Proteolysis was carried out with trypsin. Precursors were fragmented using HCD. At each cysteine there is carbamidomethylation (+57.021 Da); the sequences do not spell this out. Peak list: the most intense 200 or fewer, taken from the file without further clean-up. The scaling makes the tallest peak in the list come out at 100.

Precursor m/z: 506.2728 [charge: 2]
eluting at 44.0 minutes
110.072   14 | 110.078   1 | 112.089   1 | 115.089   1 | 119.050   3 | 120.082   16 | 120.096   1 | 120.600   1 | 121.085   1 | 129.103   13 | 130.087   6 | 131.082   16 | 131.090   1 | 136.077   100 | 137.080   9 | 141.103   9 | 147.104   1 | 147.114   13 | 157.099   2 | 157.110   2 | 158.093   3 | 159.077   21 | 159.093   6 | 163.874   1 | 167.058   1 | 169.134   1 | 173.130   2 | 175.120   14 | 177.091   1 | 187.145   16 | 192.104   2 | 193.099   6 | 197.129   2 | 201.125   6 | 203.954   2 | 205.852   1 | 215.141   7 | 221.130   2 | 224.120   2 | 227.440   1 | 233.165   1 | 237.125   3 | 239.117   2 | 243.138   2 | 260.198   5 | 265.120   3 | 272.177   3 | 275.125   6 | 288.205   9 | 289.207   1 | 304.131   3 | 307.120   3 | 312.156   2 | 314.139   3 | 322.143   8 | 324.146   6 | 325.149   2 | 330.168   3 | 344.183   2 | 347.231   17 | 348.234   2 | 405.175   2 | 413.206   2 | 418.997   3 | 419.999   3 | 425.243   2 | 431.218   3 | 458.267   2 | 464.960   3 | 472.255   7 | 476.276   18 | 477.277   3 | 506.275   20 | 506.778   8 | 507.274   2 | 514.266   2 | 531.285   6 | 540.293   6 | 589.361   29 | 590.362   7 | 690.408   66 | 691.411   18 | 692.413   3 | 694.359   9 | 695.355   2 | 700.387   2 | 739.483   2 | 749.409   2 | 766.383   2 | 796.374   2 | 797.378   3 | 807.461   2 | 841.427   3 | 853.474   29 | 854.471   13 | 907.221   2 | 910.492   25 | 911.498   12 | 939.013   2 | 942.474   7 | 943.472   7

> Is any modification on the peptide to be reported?
No, nothing to report.

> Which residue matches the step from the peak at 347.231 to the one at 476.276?
Gap 129.045: glutamate (E), residue mass 129.043.

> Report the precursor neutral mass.
By the relation M = (m/z − 1.00728) × 2, M is 1010.531 Da.

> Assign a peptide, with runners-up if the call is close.
TGYTLESLK (prob. 99%)

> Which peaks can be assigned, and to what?
147.114 (y1) | 260.198 (y2) | 347.231 (y3) | 476.276 (y4) | 589.361 (y5) | 690.408 (y6) | 853.474 (y7) | 910.492 (y8) | 159.077 (b2) | 322.143 (b3) | 129.103 (y1-H2O) | 130.087 (y1-NH3) | 458.267 (y4-H2O) | 304.131 (b3-H2O) | 131.082 (a2) | 506.275 (precursor^2+) | 173.130 (int. SL-CO) | 187.145 (int. TL-CO) | 197.129 (int. TL-H2O) | 201.125 (int. SL) | 215.141 (int. TL) | 237.125 (int. YT-CO) | 243.138 (int. LE) | 265.120 (int. YT) | 312.156 (int. LES-H2O) | 330.168 (int. LES) | 344.183 (int. TLE) | 431.218 (int. TLES) | 136.077 (imm(Y)) | 131.090 (y1-NH3 M+1) | 137.080 (imm(Y) M+1) | 348.234 (y3 M+1) | 477.277 (y4 M+1) | 506.778 (precursor^2+ M+1) | 590.362 (y5 M+1) | 691.411 (y6 M+1) | 692.413 (y6 M+2) | 854.471 (y7 M+1) | 911.498 (y8 M+1)

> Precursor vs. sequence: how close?
theoretical_mz=506.2715; error=+2.6 ppm.